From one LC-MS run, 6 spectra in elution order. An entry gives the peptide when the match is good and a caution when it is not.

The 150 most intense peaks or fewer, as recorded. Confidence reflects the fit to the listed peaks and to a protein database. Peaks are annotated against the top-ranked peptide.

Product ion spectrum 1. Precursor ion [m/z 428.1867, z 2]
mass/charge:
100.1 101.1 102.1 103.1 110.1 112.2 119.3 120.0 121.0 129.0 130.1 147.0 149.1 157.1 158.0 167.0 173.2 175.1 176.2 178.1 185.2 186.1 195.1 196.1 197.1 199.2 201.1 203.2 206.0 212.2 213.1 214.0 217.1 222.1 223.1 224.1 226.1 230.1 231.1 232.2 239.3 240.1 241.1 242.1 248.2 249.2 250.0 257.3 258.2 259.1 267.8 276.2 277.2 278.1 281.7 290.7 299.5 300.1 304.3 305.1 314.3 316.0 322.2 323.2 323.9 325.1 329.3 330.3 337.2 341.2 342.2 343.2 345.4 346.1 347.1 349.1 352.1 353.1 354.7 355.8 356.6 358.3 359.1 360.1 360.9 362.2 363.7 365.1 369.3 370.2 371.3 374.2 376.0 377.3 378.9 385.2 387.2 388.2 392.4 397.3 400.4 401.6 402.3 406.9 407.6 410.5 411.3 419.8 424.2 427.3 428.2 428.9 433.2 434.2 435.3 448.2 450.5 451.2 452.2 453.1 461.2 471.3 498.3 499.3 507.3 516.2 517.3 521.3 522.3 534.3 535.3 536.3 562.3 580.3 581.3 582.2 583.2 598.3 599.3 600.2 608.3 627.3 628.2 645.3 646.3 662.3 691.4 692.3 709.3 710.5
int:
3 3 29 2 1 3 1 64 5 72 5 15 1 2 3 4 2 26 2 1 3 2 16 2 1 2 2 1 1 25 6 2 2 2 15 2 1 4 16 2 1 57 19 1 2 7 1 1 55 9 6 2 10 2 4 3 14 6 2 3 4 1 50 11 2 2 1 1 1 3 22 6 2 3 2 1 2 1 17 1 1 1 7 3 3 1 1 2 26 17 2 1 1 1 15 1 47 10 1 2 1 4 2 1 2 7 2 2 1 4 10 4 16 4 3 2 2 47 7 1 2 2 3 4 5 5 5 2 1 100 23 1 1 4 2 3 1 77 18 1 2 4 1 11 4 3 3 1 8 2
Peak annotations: none
Peptide: not identified

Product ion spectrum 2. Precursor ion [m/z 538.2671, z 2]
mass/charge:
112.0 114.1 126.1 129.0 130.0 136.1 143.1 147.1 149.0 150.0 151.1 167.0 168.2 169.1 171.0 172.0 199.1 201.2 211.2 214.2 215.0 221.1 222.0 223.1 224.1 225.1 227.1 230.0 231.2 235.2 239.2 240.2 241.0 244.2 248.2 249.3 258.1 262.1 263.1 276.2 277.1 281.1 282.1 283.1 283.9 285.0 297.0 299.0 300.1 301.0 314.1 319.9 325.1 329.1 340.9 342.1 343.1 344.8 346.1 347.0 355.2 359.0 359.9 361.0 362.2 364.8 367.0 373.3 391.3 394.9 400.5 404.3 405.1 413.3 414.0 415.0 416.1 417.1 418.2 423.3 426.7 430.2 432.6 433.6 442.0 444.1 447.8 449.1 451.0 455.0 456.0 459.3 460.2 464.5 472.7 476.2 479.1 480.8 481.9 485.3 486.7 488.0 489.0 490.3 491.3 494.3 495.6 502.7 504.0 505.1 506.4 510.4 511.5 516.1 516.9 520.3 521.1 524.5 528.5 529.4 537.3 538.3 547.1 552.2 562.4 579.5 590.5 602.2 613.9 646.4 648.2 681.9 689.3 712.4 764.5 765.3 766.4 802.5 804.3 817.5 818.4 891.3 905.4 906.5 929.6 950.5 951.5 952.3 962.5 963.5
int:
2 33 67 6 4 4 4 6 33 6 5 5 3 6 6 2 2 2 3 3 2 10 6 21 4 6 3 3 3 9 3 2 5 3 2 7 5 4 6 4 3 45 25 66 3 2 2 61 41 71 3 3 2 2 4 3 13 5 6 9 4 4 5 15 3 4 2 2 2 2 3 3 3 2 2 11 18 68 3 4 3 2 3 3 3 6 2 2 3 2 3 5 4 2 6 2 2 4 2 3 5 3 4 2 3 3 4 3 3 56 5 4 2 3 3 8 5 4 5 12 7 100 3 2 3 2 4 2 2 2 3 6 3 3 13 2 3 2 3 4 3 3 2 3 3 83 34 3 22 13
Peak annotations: y1 at 147.1, b2 at 171.0, y2 at 276.2, y3 at 347.0, b4-NH3 at 355.2, prec-H2O²⁺ at 529.4, y8 at 905.4
Peptide: GLSNDEIAEK
Estimated confidence: low, 50%

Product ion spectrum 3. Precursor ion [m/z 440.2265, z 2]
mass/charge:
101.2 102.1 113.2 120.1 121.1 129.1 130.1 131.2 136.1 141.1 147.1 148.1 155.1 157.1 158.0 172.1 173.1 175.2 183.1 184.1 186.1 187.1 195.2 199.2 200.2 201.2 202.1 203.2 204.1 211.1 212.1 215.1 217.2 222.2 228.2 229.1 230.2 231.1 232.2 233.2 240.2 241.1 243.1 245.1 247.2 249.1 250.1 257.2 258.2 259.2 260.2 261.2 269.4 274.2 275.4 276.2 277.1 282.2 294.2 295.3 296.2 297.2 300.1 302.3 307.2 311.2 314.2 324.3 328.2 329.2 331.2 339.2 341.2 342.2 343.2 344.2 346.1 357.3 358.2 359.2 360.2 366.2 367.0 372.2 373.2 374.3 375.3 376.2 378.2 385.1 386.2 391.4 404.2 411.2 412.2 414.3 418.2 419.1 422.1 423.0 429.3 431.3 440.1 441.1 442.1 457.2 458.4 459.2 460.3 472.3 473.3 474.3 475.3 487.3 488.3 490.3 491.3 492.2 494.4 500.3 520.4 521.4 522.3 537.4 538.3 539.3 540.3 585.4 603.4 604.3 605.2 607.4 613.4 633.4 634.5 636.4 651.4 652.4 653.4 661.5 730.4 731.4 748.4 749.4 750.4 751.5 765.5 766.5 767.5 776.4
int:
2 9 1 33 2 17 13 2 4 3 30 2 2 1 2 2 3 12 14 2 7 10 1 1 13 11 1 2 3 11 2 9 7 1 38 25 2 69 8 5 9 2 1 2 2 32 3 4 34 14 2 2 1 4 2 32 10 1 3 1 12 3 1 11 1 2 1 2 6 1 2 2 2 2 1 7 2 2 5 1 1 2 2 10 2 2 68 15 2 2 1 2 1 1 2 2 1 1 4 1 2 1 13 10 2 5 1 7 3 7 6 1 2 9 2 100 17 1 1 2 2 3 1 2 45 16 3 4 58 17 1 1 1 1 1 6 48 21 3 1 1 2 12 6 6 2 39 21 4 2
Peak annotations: none
Peptide: unidentified

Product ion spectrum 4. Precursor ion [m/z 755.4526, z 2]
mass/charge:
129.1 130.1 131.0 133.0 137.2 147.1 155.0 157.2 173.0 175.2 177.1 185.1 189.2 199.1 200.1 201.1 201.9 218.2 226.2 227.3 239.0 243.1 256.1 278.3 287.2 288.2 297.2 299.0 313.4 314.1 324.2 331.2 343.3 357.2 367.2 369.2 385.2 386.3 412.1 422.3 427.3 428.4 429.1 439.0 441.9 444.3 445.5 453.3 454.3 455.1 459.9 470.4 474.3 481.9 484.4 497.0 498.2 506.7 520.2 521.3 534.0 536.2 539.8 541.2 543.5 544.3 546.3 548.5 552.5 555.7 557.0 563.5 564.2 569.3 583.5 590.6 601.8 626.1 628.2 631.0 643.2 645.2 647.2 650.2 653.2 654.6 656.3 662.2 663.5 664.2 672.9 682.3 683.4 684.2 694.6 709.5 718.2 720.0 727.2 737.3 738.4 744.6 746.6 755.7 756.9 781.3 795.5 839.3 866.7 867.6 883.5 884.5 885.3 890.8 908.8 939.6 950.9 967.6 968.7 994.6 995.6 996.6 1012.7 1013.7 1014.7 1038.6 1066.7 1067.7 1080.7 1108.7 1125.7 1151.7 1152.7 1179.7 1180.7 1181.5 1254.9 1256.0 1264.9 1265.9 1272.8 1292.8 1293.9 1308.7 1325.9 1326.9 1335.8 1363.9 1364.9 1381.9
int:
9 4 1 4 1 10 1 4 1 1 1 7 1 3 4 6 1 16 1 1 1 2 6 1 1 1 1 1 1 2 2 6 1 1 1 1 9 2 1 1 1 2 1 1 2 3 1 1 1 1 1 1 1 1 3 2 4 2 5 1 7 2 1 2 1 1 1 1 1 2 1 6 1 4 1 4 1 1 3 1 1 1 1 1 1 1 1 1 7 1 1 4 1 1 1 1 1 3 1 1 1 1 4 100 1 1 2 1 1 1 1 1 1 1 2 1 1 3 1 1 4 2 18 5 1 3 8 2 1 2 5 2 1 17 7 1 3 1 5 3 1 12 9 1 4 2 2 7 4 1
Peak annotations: y1-H2O at 129.1, y1 at 147.1, a2 at 157.2, b2 at 185.1, y2 at 218.2, b3 at 256.1, y3 at 331.2, a4 at 357.2, b4-H2O at 367.2, b4 at 385.2, b4 isotope at 386.3, y4-NH3 at 427.3, y4 at 444.3, y4 isotope at 445.5, a5 at 470.4, b9²⁺ at 484.4, b5 at 498.2, b10²⁺ at 534.0, y5 at 543.5, y10²⁺ at 563.5, b11²⁺ at 590.6, y11²⁺ at 628.2, y12²⁺ at 663.5, y13²⁺ at 720.0, prec-H2O²⁺ at 746.6, a9 at 939.6, b9 at 967.6, b9 isotope at 968.7, y9-H2O at 994.6, y9-NH3 at 995.6, y9-NH3 isotope at 996.6, y9 at 1012.7, y9 isotope at 1013.7, a10 at 1038.6, b10 at 1066.7, b10 isotope at 1067.7, y10-NH3 at 1108.7, y10 at 1125.7, a11 at 1151.7, b11 at 1179.7, b11 isotope at 1180.7, y11 at 1254.9, y11 isotope at 1256.0, b12 at 1292.8, b12 isotope at 1293.9, y12 at 1325.9, y12 isotope at 1326.9, a13 at 1335.8, b13 at 1363.9, b13 isotope at 1364.9
Peptide: ALAELPSREVLIAK
Estimated confidence: very high, 99%
Modifications: none | Elemental formula: C68H120N18O20 | Share of listed intensity explained: 50% | Bonds covered: 10 of 13

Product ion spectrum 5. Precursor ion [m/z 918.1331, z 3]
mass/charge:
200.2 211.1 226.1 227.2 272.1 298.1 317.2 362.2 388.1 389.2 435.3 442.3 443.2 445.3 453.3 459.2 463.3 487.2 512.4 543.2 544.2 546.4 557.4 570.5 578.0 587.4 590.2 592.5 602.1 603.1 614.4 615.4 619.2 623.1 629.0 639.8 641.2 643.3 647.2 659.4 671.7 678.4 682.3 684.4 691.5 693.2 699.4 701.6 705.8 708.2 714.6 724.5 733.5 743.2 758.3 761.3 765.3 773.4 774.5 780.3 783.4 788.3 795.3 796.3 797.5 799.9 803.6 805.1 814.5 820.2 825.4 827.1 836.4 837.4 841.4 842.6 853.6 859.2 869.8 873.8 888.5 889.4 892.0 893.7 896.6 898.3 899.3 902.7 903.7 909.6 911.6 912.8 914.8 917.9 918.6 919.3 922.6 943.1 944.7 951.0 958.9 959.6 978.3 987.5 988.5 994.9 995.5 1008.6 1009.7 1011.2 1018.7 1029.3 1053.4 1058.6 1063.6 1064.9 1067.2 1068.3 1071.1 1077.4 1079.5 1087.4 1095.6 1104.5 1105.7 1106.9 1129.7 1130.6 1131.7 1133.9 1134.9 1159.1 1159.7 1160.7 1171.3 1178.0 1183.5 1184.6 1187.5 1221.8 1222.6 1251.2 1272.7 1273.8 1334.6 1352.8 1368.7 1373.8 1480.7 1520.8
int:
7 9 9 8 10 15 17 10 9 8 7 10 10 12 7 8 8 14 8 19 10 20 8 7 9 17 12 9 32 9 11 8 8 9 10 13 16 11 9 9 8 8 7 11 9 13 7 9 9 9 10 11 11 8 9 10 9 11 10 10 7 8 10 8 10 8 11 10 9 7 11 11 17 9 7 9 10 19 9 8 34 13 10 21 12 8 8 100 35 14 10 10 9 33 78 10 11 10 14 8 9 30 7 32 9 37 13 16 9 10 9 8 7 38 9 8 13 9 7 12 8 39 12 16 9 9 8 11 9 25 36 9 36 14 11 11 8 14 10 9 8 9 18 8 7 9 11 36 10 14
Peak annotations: y2 at 272.1, b3 at 388.1, y4 at 442.3, a4 at 459.2, b4 at 487.2, y5 at 557.4, y17³⁺ or b5 at 602.1, b6 at 765.3, y15²⁺ or y7-NH3 at 797.5, y7 at 814.5, b7 at 836.4, y17²⁺ at 902.7, y8 at 911.6, y19²⁺ at 994.9, y9 at 1008.6, y9 isotope at 1009.7, y10 at 1079.5, b10 at 1159.7, b10 isotope at 1160.7, b22²⁺ at 1184.6, b11 at 1272.7, b11 isotope at 1273.8, y13-H2O at 1334.6, y13 at 1352.8, y14 at 1480.7
Peptide: [Gln->pyro-Glu]-QEFVDYALPLIQGESAPPKEDGLPR
Estimated confidence: very high, 98%
Modifications: cyclisation to pyroglutamate on the N-terminus | Elemental formula: C125H190N30O40 | Share of listed intensity explained: 22% | Bonds covered: 16 of 24

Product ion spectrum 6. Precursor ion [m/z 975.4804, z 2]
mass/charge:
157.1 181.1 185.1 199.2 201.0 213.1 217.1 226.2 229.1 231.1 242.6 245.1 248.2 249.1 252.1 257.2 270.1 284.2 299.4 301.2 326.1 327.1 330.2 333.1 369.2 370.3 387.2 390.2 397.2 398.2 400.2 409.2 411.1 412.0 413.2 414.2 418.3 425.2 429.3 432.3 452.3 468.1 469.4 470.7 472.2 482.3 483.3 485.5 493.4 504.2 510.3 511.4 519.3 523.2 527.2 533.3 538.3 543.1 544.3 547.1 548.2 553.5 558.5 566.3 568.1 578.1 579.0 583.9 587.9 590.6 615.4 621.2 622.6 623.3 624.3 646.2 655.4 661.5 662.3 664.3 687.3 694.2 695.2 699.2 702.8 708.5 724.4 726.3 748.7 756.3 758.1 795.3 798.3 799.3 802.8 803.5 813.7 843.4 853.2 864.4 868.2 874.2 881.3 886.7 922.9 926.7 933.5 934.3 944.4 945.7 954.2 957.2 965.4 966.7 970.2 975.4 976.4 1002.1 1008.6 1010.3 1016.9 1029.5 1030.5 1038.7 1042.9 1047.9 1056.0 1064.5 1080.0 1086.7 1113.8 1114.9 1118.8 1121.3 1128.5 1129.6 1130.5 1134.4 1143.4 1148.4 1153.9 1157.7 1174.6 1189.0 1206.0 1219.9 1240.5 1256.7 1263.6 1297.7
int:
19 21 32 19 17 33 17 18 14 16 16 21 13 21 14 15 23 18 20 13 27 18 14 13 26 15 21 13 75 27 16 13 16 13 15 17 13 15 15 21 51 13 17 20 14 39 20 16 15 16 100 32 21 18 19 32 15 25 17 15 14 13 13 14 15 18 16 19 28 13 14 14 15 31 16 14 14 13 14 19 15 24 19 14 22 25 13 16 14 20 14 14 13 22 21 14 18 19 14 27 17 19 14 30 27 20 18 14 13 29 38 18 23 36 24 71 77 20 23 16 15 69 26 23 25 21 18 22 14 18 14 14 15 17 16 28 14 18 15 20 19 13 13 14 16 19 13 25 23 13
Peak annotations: b3 at 326.1, a4 at 369.2, b4 at 397.2, b4 isotope at 398.2, y4 at 452.3, b5 at 510.3, b5 isotope at 511.4, b6 at 623.3, b6 isotope at 624.3, y7 at 843.4, prec-H2O²⁺ at 966.7, y9 at 1029.5, y9 isotope at 1030.5, y10 at 1128.5
Peptide: [Gln->pyro-Glu]-QVDAILAQVGEDYISM[Oxidation]AK
Estimated confidence: very high, 99%
Modifications: cyclisation to pyroglutamate on the N-terminus and oxidation on M16 | Elemental formula: C85H136N20O30S | Share of listed intensity explained: 18% | Bonds covered: 8 of 17

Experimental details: Cell pellets lysed in SDS/DTT buffer at 60 °C, TCA/acetone precipitation, filter-aided sample preparation with Trypsin/LysC digestion; 2D-LC-MS/MS, label-free, on an Orbitrap instrument. Experimental condition: organism: Ruminiclostridium cellulolyticum + Desulfovibrio vulgaris + Methanospirillum hungatei + Methanosaeta concilii; strain: H10 + Hildenborough + JF-1 + GP6; material: cells (quad-culture cell pellet); medium: modified VM medium with 10 g/L cellulose. Enzymatic digestion was performed using trypsin. Mass spectrometer LTQ Orbitrap Elite, fragmentation HCD. Fragments were measured at unit resolution, so match them within 0.5 m/z.